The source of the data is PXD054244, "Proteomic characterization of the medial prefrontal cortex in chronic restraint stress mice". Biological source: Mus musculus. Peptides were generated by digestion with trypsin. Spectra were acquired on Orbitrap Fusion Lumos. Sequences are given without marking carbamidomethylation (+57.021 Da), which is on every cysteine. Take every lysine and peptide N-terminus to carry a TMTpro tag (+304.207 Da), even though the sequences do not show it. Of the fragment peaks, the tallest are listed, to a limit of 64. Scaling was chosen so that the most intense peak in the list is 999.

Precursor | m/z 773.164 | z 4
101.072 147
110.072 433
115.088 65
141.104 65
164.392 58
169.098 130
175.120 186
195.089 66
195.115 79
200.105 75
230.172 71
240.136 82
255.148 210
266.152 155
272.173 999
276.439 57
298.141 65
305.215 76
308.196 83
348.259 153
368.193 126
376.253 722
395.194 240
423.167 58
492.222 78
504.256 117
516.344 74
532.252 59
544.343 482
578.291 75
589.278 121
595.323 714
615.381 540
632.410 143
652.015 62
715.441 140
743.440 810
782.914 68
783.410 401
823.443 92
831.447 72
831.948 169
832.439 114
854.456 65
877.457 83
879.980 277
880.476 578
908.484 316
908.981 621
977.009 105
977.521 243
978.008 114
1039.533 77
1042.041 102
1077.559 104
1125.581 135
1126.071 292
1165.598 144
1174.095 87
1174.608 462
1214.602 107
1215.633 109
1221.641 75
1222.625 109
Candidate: APAAQPPAEHGPPPPRPAPGPAEPPEPR (confidence 0.99)
PTMs: only the fixed ones | Molecular formula: C133[13C]7H214N38[15N]2O39 | Calculated monoisotopic mass: 3088.6167 Da | Explained intensity: 74% | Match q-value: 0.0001 | Measured neutral mass: 3088.627 Da
Matched peaks: 101.072 Imm-Q, 110.072 Imm-H, 141.104 int. PA-CO, 169.098 int. PA, 175.120 y1, 195.089 int. HG, 195.115 int. PP, 200.105 int. AQ, 240.136 int. PAA, 255.148 y2-NH3, 266.152 int. PPA, 272.173 y2, 298.141 int. PAE, 305.215 tag ion, 348.259 a1, 368.193 int. PAAQ, 376.253 b1, 395.194 int. PPAE, 492.222 int. PAEHG, 516.344 a3, 532.252 int. PPAEH, 544.343 b3, 578.291 y5-NH3, 589.278 int. PPAEHG, 595.323 y5, 615.381 b4, 715.441 a5, 743.440 b5, 782.914 y15^2, 831.447 y16^2, 832.439 b23^3, 879.980 y17^2, 880.476 y17^2 isotope, 908.484 y18^2, 908.981 y18^2 isotope, 977.009 y19^2, 1125.581 y22^2, 1165.598 y23-NH3^2, 1174.095 y23^2